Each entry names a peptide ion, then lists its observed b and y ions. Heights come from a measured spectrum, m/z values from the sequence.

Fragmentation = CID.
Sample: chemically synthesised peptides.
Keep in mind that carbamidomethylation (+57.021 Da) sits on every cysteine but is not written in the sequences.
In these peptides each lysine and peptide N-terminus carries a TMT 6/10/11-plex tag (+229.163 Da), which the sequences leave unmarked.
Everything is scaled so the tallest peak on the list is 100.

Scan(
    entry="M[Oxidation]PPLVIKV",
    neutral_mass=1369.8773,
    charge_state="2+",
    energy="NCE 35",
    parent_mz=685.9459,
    x=[377.206, 449.320, 474.258, 475.344, 497.847, 571.311, 588.428, 627.406, 783.464, 800.581, 896.548, 897.633, 994.686],
    height=[46, 2, 2, 11, 32, 10, 11, 34, 5, 2, 6, 8, 100],
    label=["b1", "y6 2+", "b2", "y2", "y7 2+", "b3", "y3", "b7 2+", "b5", "y5", "b6", "y6", "y7"]
)

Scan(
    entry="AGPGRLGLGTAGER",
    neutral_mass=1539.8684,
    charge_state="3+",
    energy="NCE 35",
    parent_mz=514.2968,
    x=[175.119, 301.207, 304.162, 334.706, 358.229, 361.183, 391.248, 419.758, 432.220, 455.282, 476.301, 504.811, 533.268, 555.335, 590.289, 592.331, 619.364, 620.841, 683.886, 703.373, 760.395, 873.479],
    height=[16, 7, 1, 26, 12, 4, 2, 4, 7, 1, 5, 3, 9, 9, 41, 6, 31, 22, 100, 4, 13, 12],
    label=["y1", "b1", "y2", "b5 2+", "b2", "y3", "b6 2+", "b7 2+", "y4", "b3", "b8 2+", "b9 2+", "y5", "b10 2+", "y6", "y12 2+", "b12 2+", "y13 2+", "b13 2+", "y7", "y8", "y9"]
)

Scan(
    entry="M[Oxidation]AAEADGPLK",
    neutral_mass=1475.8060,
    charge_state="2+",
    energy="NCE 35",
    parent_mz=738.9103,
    x=[376.276, 377.206, 448.243, 519.280, 586.413, 643.434, 648.322, 719.360, 758.461, 829.498, 834.386, 891.408, 958.541, 1029.578, 1100.615, 1101.545],
    height=[8, 3, 2, 2, 4, 100, 6, 3, 5, 9, 50, 2, 4, 4, 7, 4],
    label=["y1", "b1", "b2", "b3", "y3", "y4", "b4", "b5", "y5", "y6", "b6", "b7", "y7", "y8", "y9", "b9"]
)

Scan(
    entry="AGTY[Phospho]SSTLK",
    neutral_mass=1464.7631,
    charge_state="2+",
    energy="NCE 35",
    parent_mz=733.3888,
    x=[301.207, 358.229, 376.276, 459.276, 489.360, 504.254, 554.778, 583.289, 590.407, 677.440, 702.306, 764.472, 789.338, 876.370, 977.418, 1007.501, 1090.502, 1108.549, 1165.570],
    height=[14, 6, 49, 7, 13, 4, 3, 3, 11, 10, 100, 8, 3, 5, 3, 5, 13, 11, 17],
    label=["b1", "b2", "y1", "b3", "y2", "y6 2+", "y7 2+", "y8 2+", "y3", "y4", "b4", "y5", "b5", "b6", "b7", "y6", "b8", "y7", "y8"]
)